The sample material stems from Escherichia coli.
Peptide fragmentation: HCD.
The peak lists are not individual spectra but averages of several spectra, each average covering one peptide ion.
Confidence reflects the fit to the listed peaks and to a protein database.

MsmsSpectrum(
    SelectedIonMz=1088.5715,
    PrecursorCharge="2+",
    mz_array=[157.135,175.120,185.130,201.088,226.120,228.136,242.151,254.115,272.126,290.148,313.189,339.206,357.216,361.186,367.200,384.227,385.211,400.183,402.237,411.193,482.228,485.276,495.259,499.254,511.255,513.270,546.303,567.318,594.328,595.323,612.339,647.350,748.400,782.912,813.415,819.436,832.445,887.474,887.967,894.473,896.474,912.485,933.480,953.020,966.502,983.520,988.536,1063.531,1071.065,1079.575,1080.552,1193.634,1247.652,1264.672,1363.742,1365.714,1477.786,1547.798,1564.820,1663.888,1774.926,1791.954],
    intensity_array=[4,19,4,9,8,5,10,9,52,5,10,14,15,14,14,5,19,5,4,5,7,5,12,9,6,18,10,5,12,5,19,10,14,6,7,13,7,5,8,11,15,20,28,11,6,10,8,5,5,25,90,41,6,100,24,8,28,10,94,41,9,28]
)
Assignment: EAAIQVSNVAIFNATTGKADR 0.99
Modifications: none | Intensity explained: 93% | Cleavages seen: 18 of 20 | Order not fixed by the main ion series: E1-A2, G17-K18
Assignments: 175.120 is y1, 290.148 is y2, 361.186 is y3, 546.303 is y5, 647.350 is y6, 748.400 is y7, 819.436 is y8, 933.480 is y9, 1080.552 is y10, 1193.634 is y11, 1264.672 is y12, 1363.742 is y13, 1477.786 is y14, 1564.820 is y15, 782.912 is y15++, 1663.888 is y16, 832.445 is y16++, 1791.954 is y17, 896.474 is y17++, 953.020 is y18++, 988.536 is y19++, 201.088 is b2, 272.126 is b3, 385.211 is b4, 513.270 is b5, 612.339 is b6, 813.415 is b8, 912.485 is b9, 983.520 is b10, 1063.531 is y10-NH3, 1247.652 is y12-NH3, 1547.798 is y15-NH3, 1774.926 is y17-NH3, 887.474 is y17-H2O++, 887.967 is y17-NH3++, 254.115 is b3-H2O, 367.200 is b4-H2O, 495.259 is b5-H2O, 594.328 is b6-H2O, 894.473 is b9-H2O, 966.502 is b10-NH3, 357.216 is a4, 485.276 is a5, 1079.575 is precursor-H2O++, 157.135 is AI-CO internal, 185.130 is AI internal, 228.136 is QV internal, 242.151 is IQ internal, 313.189 is AIQ internal, 384.227 is AAIQ internal, 595.323 is b6-H2O isotope